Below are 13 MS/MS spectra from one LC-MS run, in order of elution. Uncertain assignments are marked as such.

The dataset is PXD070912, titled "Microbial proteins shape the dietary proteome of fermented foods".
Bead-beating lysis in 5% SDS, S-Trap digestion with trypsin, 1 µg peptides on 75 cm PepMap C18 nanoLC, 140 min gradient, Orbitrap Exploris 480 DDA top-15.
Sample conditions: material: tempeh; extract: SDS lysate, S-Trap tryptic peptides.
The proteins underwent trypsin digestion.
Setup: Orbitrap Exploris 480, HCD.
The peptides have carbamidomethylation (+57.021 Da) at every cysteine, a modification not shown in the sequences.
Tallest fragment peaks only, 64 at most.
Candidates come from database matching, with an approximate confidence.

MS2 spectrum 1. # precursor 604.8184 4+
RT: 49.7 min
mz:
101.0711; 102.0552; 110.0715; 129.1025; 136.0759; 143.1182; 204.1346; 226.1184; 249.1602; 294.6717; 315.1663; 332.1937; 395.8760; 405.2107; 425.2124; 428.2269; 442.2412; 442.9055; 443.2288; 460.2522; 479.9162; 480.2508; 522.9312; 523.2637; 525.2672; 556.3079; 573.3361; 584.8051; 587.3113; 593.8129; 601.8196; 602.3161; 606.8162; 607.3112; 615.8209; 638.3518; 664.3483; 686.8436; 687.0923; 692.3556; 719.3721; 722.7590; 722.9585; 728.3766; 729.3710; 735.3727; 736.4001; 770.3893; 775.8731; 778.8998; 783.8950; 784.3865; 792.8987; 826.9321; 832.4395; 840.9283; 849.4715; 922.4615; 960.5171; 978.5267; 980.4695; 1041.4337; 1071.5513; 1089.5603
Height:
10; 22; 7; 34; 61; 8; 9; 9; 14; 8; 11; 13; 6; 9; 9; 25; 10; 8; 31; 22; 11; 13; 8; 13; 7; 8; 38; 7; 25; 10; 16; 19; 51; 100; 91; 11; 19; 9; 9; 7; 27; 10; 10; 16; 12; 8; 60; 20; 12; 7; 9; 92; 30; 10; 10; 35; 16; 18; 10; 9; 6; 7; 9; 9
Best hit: NALRRPSYTNGPQ[Ammonia-loss]EIYIQQGK, 0.75
What each peak is: 607.3112 is b11-17^2, 784.3865 is b14^2, 615.8209 is b11^2, 136.0759 is Imm-Y, 736.4001 is y6, 606.8162 is b11-18^2, 573.3361 is y5, 840.9283 is b15^2, 129.1025 is y1-18, 719.3721 is y6-17, 587.3113 is b10^2, 102.0552 is Imm-E, 460.2522 is y4, 664.3483 is b12^2, 922.4615 is b16^2, 332.1937 is y3, 523.2637 is b14^3, 775.8731 is b14-17^2, 315.1663 is y3-17, 960.5171 is y8-18, 593.8129 is y10^2, 442.2412 is y4-18, 101.0711 is Imm-Q, 204.1346 is y2, 978.5267 is y8, 1089.5603 is y9, 1071.5513 is y9-18, 556.3079 is y5-17, 584.8051 is y10-18^2

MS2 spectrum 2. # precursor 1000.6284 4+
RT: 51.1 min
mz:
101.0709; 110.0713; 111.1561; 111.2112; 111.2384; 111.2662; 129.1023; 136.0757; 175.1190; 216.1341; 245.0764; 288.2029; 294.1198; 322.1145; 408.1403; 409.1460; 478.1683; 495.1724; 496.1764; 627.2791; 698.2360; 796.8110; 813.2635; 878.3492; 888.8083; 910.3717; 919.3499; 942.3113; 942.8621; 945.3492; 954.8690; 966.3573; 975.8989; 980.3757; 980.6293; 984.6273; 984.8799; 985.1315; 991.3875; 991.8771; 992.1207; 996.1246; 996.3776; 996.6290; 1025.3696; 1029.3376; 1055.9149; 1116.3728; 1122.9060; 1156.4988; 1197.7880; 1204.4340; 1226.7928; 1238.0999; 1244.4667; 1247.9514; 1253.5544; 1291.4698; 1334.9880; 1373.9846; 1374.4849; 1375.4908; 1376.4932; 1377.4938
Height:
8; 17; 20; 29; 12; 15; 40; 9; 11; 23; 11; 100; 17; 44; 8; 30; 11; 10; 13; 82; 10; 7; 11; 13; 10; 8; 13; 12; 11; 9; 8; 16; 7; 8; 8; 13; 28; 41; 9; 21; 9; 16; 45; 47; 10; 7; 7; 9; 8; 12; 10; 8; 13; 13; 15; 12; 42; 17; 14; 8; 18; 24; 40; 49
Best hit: S[Dehydrated]DHSSSDDESSKPCCDLCMCTASM[Oxidation]PPQCHCADIR, 0.40; SD[Dehydrated]HSSSDDESSKPCCDLCMCTASM[Oxidation]PPQCHCADIR, 0.25; SDHS[Dehydrated]SSDDESSKPCCDLCMCTASM[Oxidation]PPQCHCADIR, 0.10
What each peak is for the first candidate: 288.2029 is y2, 627.2791 is y10^2, 996.6290 is prec-17^4 13C, 996.3776 is prec-17^4, 322.1145 is b3, 1253.5544 is y10, 985.1315 is prec-64^4 13C2, 409.1460 is b4, 984.8799 is prec-64^4 13C, 216.1341 is internal SK, 1374.4849 is b24^2 13C, 110.0713 is Imm-H, 294.1198 is a3, 996.1246 is prec-18^4, 1244.4667 is b12, 1226.7928 is y31^3, 496.1764 is b5, 1238.0999 is b32^3, 919.3499 is y22^3, 984.6273 is prec-64^4, 1156.4988 is y9, 942.3113 is b9, 813.2635 is b8, 175.1190 is y1, 478.1683 is b5-18, 245.0764 is internal DE, 698.2360 is b7, 1025.3696 is b18^2, 1197.7880 is y30^3, 888.8083 is b16^2, 1116.3728 is b11, 945.3492 is b17^2, 1373.9846 is b24^2, 910.3717 is y15^2, 101.0709 is Imm-Q, 1029.3376 is b10, 1055.9149 is y17^2, 975.8989 is y16^2

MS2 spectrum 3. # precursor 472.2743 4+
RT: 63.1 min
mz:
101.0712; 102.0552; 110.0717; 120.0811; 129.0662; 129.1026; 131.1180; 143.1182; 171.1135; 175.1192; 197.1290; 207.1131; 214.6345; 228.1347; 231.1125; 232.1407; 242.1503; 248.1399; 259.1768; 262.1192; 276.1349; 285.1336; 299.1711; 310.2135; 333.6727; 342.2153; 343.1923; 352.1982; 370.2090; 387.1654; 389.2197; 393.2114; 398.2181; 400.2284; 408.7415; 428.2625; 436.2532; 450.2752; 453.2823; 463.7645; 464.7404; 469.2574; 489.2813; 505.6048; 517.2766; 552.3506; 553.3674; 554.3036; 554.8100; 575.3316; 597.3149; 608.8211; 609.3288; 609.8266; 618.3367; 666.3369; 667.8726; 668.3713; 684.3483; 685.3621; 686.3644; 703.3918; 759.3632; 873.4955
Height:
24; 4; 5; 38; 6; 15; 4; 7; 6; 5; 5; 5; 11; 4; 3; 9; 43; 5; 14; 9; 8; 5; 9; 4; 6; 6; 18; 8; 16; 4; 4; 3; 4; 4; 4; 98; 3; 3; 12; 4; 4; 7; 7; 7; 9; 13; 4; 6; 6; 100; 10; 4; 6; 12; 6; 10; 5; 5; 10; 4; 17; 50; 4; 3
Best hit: NKPLVVQFQKVDK[Methyl]ESL, 0.10; NKPLVVQFQKVD[Methyl]KESL, 0.10; NKPLVVQFQK[Methyl]VDKESL, 0.10; NKPLVVQFQKVDKE[Methyl]SL, 0.10
What each peak is for the first candidate: 120.0811 is Imm-F, 101.0712 is Imm-Q, 686.3644 is y6-18, 552.3506 is b5, 609.8266 is y10-17^2, 453.2823 is b4, 609.3288 is y10-18^2, 554.8100 is y9^2 13C, 554.3036 is y9^2, 618.3367 is y10^2, 668.3713 is y11^2 13C, 667.8726 is y11^2, 102.0552 is Imm-E, 436.2532 is b4-17

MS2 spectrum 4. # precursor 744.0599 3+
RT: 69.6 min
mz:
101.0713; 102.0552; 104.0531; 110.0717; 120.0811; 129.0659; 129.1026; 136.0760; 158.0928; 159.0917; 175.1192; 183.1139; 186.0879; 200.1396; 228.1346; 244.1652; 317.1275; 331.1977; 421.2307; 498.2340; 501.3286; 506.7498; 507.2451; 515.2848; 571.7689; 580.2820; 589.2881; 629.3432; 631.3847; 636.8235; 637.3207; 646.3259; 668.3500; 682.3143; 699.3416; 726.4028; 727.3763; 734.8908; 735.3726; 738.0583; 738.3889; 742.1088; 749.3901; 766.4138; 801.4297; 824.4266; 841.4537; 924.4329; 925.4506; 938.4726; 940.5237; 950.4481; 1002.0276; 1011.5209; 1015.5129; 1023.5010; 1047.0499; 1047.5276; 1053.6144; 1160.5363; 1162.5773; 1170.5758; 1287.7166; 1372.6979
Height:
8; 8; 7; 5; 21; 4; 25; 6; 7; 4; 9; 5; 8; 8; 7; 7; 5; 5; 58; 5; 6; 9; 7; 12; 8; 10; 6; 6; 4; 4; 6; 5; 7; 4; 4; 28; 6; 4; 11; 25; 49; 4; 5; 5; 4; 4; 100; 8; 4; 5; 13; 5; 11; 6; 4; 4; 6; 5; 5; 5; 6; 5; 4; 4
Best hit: QVKN[Deamidated]NNPFSFLVPPKESQR, 0.40; QVKNNN[Deamidated]PFSFLVPPKESQR, 0.30; QVKNN[Deamidated]NPFSFLVPPKESQR, 0.20
What each peak is for the first candidate: 841.4537 is y7, 421.2307 is y7^2, 738.3889 is prec-17^3, 738.0583 is prec-18^3, 120.0811 is Imm-F, 940.5237 is y8, 1002.0276 is y17^2, 735.3726 is b13-17^2, 580.2820 is b10-18^2, 175.1192 is y1, 506.7498 is b9-18^2, 101.0713 is a1, 102.0552 is Imm-E, 200.1396 is a2, 158.0928 is y1-17, 507.2451 is b9-17^2, 668.3500 is y17^3, 228.1346 is b2, 637.3207 is b11-17^2, 589.2881 is b10^2, 727.3763 is y6-17, 629.3432 is y5-18, 1160.5363 is b10-17, 1053.6144 is y9, 766.4138 is y13^2, 699.3416 is b6, 1372.6979 is b12-17, 824.4266 is y7-17, 734.8908 is b13-18^2, 1287.7166 is y11, 682.3143 is b6-17, 925.4506 is b8-18, 636.8235 is b11-18^2

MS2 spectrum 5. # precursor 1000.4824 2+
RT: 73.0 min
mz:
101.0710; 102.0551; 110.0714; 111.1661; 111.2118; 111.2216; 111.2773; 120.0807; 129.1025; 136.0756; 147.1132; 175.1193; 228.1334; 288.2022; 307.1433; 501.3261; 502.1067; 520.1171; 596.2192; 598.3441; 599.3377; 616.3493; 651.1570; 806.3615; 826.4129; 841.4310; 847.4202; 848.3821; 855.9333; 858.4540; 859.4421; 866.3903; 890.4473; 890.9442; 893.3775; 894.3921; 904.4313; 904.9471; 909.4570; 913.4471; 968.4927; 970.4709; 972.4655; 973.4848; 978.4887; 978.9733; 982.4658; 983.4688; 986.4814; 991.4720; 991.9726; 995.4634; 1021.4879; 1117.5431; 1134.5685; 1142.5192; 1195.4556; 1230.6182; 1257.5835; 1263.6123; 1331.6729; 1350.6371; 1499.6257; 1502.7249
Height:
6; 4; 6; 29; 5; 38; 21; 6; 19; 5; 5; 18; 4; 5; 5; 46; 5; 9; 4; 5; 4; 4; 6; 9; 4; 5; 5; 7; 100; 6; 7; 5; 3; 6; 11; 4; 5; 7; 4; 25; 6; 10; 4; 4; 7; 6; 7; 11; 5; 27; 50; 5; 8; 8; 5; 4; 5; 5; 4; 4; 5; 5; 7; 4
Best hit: SSN[Deamidated]SFQTLFENQN[Deamidated]GRIR, 0.98
What each peak is: 855.9333 is y14^2, 991.9726 is prec-17^2, 501.3261 is y4, 991.4720 is prec-18^2, 913.4471 is y15^2, 175.1193 is y1, 970.4709 is y8-17, 1117.5431 is y9-17, 1499.6257 is b13, 848.3821 is b8-18, 858.4540 is y7, 120.0807 is Imm-F, 101.0710 is Imm-Q, 1230.6182 is y10-17, 1134.5685 is y9, 288.2022 is y2, 841.4310 is y7-17, 866.3903 is b8, 1331.6729 is y11-17, 847.4202 is y14-17^2, 102.0551 is Imm-E, 616.3493 is y5

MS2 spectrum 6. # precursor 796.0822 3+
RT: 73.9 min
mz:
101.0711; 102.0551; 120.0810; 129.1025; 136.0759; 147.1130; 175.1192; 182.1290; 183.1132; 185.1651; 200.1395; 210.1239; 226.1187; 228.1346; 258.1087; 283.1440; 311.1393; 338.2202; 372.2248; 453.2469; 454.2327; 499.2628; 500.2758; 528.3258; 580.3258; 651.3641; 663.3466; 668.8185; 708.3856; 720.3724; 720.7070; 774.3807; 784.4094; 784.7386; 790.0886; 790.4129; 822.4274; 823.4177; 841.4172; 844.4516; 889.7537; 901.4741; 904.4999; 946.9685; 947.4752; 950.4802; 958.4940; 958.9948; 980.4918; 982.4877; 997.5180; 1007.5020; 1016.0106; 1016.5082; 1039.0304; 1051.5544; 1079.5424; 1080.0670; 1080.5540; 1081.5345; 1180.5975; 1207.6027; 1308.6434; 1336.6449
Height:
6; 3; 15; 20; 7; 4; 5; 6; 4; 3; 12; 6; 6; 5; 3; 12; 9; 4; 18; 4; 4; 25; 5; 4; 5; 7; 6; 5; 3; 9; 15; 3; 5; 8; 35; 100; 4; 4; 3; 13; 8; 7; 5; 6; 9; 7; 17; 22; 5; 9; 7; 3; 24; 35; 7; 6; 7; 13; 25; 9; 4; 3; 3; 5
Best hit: QVKN[Deamidated]NNPFSFLVPPQESQRR, 0.85
What each peak is: 790.4129 is prec-17^3, 1016.5082 is y17^2 13C, 499.2628 is y8^2, 1016.0106 is y17^2, 958.9948 is y16^2 13C, 958.4940 is y16^2, 120.0810 is Imm-F, 720.7070 is y18^3 13C, 844.4516 is y14^2, 200.1395 is a2, 720.3724 is y18^3, 997.5180 is y8, 901.4741 is y15^2, 101.0711 is a1, 210.1239 is b2-18, 226.1187 is internal PQ, 228.1346 is b2, 980.4918 is y8-17, 175.1192 is y1, 454.2327 is b4-17, 453.2469 is b4-18, 338.2202 is b3-18, 102.0551 is Imm-E, 258.1087 is internal QE, 1007.5020 is y17-17^2

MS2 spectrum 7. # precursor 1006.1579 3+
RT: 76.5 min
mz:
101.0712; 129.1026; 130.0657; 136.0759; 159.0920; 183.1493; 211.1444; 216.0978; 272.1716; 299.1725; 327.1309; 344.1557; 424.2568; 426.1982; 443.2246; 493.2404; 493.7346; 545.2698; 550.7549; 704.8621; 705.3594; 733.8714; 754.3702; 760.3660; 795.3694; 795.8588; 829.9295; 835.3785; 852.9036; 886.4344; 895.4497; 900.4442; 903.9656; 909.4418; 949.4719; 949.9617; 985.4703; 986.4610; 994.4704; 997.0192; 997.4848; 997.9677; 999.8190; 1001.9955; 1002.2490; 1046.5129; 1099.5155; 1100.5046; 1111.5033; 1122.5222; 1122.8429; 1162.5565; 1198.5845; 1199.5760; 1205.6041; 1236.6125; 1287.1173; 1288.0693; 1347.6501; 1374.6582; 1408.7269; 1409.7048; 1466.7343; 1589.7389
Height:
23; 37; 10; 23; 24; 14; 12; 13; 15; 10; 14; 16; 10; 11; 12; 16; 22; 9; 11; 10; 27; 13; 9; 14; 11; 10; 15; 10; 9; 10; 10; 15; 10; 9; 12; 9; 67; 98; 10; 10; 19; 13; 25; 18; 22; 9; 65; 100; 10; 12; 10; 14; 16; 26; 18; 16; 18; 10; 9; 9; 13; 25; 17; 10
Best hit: QSQVSELKYEGNWGPLVNPESQQ[Deamidated]GSPR with an M+1 precursor, 0.75; QSQVSELKYEGN[Deamidated]WGPLVNPESQQ[Deamidated]GSPR, 0.10
What each peak is for the first candidate: 1100.5046 is y10, 986.4610 is y9, 705.3594 is y13^2, 1199.5760 is y11, 1409.7048 is y13, 999.8190 is prec-18^3, 159.0920 is Imm-W, 101.0712 is a1, 136.0759 is Imm-Y, 493.7346 is y9^2, 1287.1173 is y23^2, 1466.7343 is y14, 344.1557 is b3, 900.4442 is b16-17^2, 272.1716 is y2, 327.1309 is b3-17, 183.1493 is internal PL-28, 760.3660 is y7, 216.0978 is b2, 733.8714 is y14^2, 1122.5222 is y20^2, 443.2246 is b4, 949.4719 is b17-18^2, 211.1444 is internal PL, 426.1982 is b4-17, 550.7549 is y10^2, 795.3694 is b14-17^2, 424.2568 is internal PLVN, 1589.7389 is b14-17, 1046.5129 is b9-17, 754.3702 is b7-18, 949.9617 is b17-17^2, 545.2698 is y5

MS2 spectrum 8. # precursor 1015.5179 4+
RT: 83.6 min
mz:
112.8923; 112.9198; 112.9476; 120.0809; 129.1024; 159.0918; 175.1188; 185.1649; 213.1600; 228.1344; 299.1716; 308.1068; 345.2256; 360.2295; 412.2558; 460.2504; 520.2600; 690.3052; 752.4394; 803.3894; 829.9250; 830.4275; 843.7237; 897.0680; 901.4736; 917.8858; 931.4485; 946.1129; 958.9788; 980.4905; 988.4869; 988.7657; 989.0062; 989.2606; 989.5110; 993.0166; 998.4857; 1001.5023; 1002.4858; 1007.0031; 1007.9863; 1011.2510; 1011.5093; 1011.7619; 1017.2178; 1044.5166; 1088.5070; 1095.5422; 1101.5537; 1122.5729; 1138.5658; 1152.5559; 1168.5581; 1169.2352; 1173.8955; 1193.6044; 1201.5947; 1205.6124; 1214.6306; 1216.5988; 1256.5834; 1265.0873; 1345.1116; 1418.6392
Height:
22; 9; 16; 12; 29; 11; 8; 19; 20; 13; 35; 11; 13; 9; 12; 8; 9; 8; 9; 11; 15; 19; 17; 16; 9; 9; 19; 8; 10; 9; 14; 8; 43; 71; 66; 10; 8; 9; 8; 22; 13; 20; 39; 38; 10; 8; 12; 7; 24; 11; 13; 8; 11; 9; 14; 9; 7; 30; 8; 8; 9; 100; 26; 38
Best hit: LNALKPDNRIESEGGFIETW[Oxidation]NPNNKPFQCAGVALSR, 0.30; LNALKP[Oxidation]DNRIESEGGFIETWNPNNKPFQCAGVALSR, 0.05
What each peak is for the first candidate: 1011.5093 is prec-17^4 13C, 1011.7619 is prec-17^4 13C2, 299.1716 is b3, 1205.6124 is y11, 1011.2510 is prec-17^4, 830.4275 is y15^2 13C, 829.9250 is y15^2, 1173.8955 is y31^3, 228.1344 is b2, 120.0809 is Imm-F, 412.2558 is b4, 159.0918 is Imm-W, 1216.5988 is y32^3, 175.1188 is y1

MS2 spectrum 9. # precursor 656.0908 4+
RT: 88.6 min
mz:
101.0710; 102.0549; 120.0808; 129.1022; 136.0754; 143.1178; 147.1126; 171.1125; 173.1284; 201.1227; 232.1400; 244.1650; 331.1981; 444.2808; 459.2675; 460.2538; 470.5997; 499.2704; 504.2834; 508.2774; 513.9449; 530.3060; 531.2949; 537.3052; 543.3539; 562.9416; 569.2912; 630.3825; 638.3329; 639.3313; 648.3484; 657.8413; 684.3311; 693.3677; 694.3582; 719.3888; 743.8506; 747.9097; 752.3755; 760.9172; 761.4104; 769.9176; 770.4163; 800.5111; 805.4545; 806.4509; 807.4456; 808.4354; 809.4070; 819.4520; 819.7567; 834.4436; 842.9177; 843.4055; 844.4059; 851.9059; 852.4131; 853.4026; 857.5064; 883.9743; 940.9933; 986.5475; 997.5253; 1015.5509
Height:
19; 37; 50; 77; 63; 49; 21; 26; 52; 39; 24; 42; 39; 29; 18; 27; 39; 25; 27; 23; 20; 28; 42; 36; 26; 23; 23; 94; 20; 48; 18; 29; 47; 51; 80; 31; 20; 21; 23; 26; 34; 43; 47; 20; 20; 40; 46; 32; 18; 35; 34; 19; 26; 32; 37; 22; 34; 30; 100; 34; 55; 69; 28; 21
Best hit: KNAMFVPHYNLNANSIIYALN[Deamidated]GR, 0.80
What each peak is: 694.3582 is y6, 136.0754 is Imm-Y, 120.0808 is Imm-F, 770.4163 is b7-18, 807.4456 is y7, 531.2949 is y5, 504.2834 is y9^2, 460.2538 is y4, 842.9177 is b15-17^2, 232.1400 is y2, 1015.5509 is y18^2

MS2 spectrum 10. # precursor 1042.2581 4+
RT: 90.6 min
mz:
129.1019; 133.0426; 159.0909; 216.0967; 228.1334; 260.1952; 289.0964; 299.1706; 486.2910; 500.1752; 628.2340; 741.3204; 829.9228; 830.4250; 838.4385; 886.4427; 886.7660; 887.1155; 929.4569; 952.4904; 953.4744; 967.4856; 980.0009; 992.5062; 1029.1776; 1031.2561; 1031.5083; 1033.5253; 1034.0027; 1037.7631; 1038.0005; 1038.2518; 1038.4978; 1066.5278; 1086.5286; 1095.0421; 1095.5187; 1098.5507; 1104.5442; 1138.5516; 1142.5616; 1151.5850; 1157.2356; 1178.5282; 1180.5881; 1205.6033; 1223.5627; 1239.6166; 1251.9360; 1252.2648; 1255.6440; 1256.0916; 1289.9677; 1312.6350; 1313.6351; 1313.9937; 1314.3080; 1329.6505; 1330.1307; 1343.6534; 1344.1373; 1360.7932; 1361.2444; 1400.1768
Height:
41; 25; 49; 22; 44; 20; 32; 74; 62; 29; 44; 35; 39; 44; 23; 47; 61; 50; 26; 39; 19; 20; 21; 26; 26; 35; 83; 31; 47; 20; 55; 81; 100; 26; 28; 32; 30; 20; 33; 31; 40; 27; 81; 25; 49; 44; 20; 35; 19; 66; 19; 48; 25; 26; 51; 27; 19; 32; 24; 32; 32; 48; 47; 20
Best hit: unknown

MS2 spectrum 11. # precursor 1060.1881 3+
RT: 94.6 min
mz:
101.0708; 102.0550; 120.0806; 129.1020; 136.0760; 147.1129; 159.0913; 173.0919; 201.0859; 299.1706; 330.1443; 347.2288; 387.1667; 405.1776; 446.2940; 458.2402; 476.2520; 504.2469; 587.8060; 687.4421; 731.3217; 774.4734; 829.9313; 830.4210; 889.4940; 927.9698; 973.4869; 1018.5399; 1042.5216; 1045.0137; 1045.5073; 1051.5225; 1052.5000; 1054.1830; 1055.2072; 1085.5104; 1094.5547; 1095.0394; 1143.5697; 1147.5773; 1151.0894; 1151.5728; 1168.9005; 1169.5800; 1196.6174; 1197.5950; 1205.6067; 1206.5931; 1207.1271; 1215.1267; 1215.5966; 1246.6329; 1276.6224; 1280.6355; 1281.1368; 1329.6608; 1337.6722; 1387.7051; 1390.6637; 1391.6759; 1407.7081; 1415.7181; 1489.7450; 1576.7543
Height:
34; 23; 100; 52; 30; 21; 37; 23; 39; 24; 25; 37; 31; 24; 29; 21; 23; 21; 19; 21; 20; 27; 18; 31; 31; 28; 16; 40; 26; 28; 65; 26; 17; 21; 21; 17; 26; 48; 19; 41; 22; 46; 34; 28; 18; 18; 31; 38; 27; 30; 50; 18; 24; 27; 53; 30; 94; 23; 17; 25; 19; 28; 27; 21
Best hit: EAFGVNMQIVRN[Deamidated]LQGENEEEDSGAIVTVK with an M+1 precursor, 0.85
What each peak is: 120.0806 is Imm-F, 1337.6722 is y24^2, 1045.5073 is y19^2 13C, 1281.1368 is y23^2 13C, 129.1020 is y1-18, 1147.5773 is y11, 1018.5399 is y10, 201.0859 is b2, 1206.5931 is y22-17^2, 347.2288 is y3, 101.0708 is Imm-Q, 889.4940 is y9, 387.1667 is b4-18, 1215.1267 is y22^2, 446.2940 is y4, 1045.0137 is y19^2, 1415.7181 is y26^2, 1280.6355 is y23^2, 774.4734 is y8, 1094.5547 is y20^2, 330.1443 is b3-18, 1391.6759 is y13 13C, 299.1706 is internal LQG, 405.1776 is b4, 1276.6224 is y12, 102.0550 is a1, 173.0919 is a2, 476.2520 is a5, 1151.0894 is y21^2, 504.2469 is b5, 1576.7543 is y15, 1054.1830 is prec-17^3, 687.4421 is y7, 147.1129 is y1, 731.3217 is b7-18, 829.9313 is b15^2, 1390.6637 is y13

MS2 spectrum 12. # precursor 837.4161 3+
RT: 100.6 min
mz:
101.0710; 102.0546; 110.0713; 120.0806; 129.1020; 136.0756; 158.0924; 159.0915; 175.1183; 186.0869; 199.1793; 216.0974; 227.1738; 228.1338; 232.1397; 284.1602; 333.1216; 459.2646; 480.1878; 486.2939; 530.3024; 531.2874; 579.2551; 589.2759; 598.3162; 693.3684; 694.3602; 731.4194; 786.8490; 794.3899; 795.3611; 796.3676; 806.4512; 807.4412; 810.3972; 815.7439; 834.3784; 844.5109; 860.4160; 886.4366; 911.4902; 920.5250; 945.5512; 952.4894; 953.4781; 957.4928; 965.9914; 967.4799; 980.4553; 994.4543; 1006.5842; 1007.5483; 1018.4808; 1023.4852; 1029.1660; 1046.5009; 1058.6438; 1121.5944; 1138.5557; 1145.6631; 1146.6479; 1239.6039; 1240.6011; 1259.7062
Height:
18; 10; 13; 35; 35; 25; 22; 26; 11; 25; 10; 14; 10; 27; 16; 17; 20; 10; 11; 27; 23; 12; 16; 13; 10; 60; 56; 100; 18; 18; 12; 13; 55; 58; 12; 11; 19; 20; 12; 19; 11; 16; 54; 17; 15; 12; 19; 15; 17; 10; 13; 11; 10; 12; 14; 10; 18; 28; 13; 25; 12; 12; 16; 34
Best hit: NAM[Oxidation]FVPHYNLNAN[Deamidated]SIIYALNGR with an M+1 precursor, 0.75; NAM[Oxidation]FVPHYN[Deamidated]LNANSIIYALN[Deamidated]GR, 0.05; NAM[Oxidation]FVPHYNLN[Deamidated]ANSIIYALN[Deamidated]GR, 0.05
What each peak is for the first candidate: 693.3684 is y6, 806.4512 is y7, 120.0806 is Imm-F, 1121.5944 is y10, 136.0756 is Imm-Y, 186.0869 is b2, 530.3024 is y5, 158.0924 is a2, 333.1216 is b3, 965.9914 is y17^2, 786.8490 is b14-18^2, 232.1397 is y2, 579.2551 is b5, 796.3676 is b7-18 13C, 110.0713 is Imm-H, 795.3611 is b7-18, 175.1183 is y1, 480.1878 is b4, 815.7439 is prec-64^3, 459.2646 is y4

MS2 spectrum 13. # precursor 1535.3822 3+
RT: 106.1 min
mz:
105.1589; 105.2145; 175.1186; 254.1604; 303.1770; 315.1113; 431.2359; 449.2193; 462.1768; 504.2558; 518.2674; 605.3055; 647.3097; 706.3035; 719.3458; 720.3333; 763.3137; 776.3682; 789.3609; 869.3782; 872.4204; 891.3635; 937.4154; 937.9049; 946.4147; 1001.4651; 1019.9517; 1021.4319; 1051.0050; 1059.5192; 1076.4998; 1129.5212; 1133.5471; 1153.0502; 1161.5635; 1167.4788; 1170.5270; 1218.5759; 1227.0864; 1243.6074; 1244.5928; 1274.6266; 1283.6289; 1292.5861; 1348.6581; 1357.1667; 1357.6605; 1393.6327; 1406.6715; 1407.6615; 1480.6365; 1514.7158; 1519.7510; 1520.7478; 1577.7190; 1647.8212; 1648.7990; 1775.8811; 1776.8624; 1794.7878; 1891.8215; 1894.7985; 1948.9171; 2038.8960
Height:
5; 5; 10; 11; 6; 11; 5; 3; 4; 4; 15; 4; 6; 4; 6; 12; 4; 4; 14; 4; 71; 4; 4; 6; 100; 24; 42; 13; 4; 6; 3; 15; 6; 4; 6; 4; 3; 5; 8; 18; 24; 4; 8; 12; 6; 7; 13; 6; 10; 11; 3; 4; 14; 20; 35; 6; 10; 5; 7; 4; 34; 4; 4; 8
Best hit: RPSYTNGPQEIYIQQGN[Deamidated]GIFGMIFPGCPSTYQEPQESQQR, 0.75; RPSYTNGPQEIYIQ[Deamidated]QGNGIFGMIFPGCPSTYQEPQESQQR, 0.15; RPSYTNGPQEIYIQQ[Deamidated]GNGIFGMIFPGCPSTYQEPQESQQR, 0.05
What each peak is for the first candidate: 946.4147 is y16^2, 872.4204 is y7, 1019.9517 is y17^2, 1577.7190 is y13, 1891.8215 is y16, 1520.7478 is b13 13C, 1243.6074 is b11, 1129.5212 is y9, 518.2674 is y4, 789.3609 is y13^2, 1519.7510 is b13, 1357.6605 is b24^2 13C, 1292.5861 is y10, 315.1113 is internal PGC, 254.1604 is b2, 175.1186 is y1, 1406.6715 is b12, 1227.0864 is b22^2, 2038.8960 is y17, 1283.6289 is b23^2, 1357.1667 is b24^2, 647.3097 is y5, 1647.8212 is b14, 1059.5192 is b19^2, 937.9049 is y16-17^2, 1161.5635 is b21^2, 303.1770 is y2, 719.3458 is b6, 1393.6327 is y11, 1218.5759 is b22-17^2, 1775.8811 is b15, 431.2359 is y3, 1794.7878 is y15, 462.1768 is internal FPGC, 776.3682 is b7, 605.3055 is b5, 869.3782 is y14^2, 937.4154 is y16-18^2, 1051.0050 is b19-17^2, 1153.0502 is b21-17^2, 1274.6266 is b23-18^2, 504.2558 is b4, 706.3035 is internal PSTYQE, 1170.5270 is y20^2, 1076.4998 is y18^2, 449.2193 is internal IFGM